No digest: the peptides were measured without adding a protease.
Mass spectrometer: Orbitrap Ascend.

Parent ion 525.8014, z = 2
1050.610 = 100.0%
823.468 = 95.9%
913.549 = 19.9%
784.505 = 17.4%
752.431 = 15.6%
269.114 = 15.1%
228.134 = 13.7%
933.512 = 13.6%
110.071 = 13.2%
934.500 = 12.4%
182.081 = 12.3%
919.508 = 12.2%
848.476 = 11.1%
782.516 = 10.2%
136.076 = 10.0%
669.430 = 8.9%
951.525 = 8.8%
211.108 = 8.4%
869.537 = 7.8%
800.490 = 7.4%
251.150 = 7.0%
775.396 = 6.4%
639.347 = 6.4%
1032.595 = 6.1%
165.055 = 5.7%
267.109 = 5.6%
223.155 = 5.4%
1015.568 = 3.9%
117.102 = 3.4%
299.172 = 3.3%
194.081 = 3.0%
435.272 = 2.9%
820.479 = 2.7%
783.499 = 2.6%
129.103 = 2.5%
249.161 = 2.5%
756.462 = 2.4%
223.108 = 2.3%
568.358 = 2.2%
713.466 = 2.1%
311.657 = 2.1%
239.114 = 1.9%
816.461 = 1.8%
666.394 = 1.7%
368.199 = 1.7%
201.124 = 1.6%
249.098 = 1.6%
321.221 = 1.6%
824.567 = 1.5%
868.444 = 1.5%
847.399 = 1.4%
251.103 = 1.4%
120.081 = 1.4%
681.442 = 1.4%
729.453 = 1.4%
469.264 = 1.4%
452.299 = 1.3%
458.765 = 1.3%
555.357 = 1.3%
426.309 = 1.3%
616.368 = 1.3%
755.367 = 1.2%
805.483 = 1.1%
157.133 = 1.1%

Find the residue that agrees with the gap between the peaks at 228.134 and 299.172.
The interval measures 71.038 and matches alanine (A), residue mass 71.037.

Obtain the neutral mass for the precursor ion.
1049.588 Da. Working: subtract the proton mass 1.00728 from the m/z, then multiply by 2.

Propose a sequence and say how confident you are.
VQAIRITSY
Est. probability: 0.99

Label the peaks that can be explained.
m/z 823.468: y7
m/z 752.431: y6
m/z 269.114: y2
m/z 228.134: b2
m/z 933.512: y8-18
m/z 934.500: y8-17
m/z 182.081: y1
m/z 136.076: Imm-Y
m/z 951.525: y8
m/z 211.108: b2-17
m/z 639.347: y5
m/z 299.172: b3
m/z 568.358: b5
m/z 251.103: y2-18
m/z 681.442: b6

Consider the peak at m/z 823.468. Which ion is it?
m/z 823.468 is labelled y7, which refers to the last 7 residues (AIRITSY), charge 1+.

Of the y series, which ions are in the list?
y1, y2, y5, y6, y7 and y8.

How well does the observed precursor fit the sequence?
We calculate m/z 525.8007, so the error is +1.2 ppm.